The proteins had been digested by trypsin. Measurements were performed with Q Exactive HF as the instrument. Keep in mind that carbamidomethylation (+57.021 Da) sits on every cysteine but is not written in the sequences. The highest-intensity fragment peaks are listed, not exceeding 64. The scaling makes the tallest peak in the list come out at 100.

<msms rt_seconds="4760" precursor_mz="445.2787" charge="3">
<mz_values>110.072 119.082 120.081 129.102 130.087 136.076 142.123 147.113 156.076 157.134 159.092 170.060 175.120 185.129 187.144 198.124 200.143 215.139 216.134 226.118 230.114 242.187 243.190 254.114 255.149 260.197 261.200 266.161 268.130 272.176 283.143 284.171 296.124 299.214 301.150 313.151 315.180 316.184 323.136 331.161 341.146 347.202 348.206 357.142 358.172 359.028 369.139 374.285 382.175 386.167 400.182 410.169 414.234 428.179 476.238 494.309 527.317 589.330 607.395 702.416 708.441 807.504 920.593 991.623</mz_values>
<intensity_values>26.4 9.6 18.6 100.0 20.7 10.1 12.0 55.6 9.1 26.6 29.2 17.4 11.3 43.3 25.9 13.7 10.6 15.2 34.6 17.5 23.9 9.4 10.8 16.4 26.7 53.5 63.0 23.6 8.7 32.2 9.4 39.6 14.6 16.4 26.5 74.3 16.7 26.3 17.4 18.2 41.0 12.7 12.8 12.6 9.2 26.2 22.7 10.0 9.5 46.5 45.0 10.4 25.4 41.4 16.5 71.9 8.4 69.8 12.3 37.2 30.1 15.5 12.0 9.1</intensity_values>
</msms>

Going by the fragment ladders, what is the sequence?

Taking the precursor at m/z 445.2787 with its charge of 3+, we get a neutral mass of 1332.814 Da.

y ions read from the C-terminal end; the starting point is water plus a proton (19.018):
y1 147.113: +128.095 = K
y2 284.171: +137.058 = H
y4 494.309: +210.138 = tentatively L/I + P, order unknown
y5 607.395: +113.086 = L/I
y6 708.441: +101.046 = T
y7 807.504: +99.063 = V
y8 920.593: +113.089 = L/I
y9 991.623: +71.030 = A
MH+ exceeds the last y ion by 342.20, corresponding to tentatively R + W, order unknown

From the N-terminus, the b series, with one proton (1.007) as its origin:
b2 215.139: +214.132 = tentatively L/I + T, order unknown
b4 414.234: +199.095 = tentatively A + Q, order unknown
b5 527.317: +113.083 = L/I

From b 215.139, y 991.623 and the neutral mass: 128.07 = Q

What the steps support is (214.132 Da)QALVTL(210.138 Da)HK; they leave the rest open. Any L could be I.

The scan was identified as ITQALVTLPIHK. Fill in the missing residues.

IT accounts for the 214.132 gap (calc. 214.132).
PI accounts for the 210.138 gap (calc. 210.137).
Its calculated mass is 1332.813 Da, and the precursor gives 1332.814.

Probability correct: 0.99
Identified fragments: {"y1 +K": 147.11, "y2 +H": 284.17, "y4 +PI": 494.31, "y5 +L": 607.40, "y6 +T": 708.44, "y7 +V": 807.50, "y8 +L": 920.59, "y9 +A": 991.62, "b2 +IT": 215.14, "b4 +QA": 414.23, "b5 +L": 527.32, "y1-H2O": 129.10, "y1-NH3": 130.09, "y2-H2O": 266.16, "a2": 187.14, "int(TQA)": 301.15, "int(PIH)": 348.21, "immonium H": 110.07}